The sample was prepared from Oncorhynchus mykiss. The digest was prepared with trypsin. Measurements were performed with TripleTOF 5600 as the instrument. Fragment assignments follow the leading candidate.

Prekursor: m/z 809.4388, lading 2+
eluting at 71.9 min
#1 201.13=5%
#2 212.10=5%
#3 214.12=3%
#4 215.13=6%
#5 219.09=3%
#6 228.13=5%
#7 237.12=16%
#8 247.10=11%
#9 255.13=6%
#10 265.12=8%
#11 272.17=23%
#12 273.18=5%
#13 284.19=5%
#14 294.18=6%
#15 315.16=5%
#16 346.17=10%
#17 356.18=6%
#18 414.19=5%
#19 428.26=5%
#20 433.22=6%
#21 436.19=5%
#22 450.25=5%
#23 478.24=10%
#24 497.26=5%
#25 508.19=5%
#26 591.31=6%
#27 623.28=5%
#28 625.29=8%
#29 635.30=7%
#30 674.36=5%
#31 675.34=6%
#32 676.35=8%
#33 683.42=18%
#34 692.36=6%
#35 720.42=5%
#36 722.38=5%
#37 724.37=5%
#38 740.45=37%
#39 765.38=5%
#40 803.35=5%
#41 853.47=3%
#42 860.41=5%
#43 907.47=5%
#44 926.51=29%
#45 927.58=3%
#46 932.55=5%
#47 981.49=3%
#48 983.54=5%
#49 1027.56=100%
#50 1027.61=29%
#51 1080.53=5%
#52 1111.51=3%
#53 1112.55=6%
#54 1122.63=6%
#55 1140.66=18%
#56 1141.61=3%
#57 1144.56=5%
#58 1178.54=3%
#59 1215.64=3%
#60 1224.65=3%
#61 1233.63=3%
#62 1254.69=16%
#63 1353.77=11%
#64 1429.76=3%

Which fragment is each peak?
1027.56 is y9, 740.45 is y7, 926.51 is y8, 272.17 is y2, 1140.66 is y10, 683.42 is y6, 237.12 is a2, 1254.69 is y11, 247.10 is b2-H2O, 1353.77 is y12, 346.17 is b3-H2O, 478.24 is b4, 265.12 is b2, 1122.63 is y10-H2O, 591.31 is b5, 675.34 is b6-NH3, 692.36 is b6, 674.36 is b6-H2O, 1215.64 is b11-H2O, 1233.63 is b11

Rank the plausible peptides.
YTVNITWGGQLIPR
Posterior probability: 0.99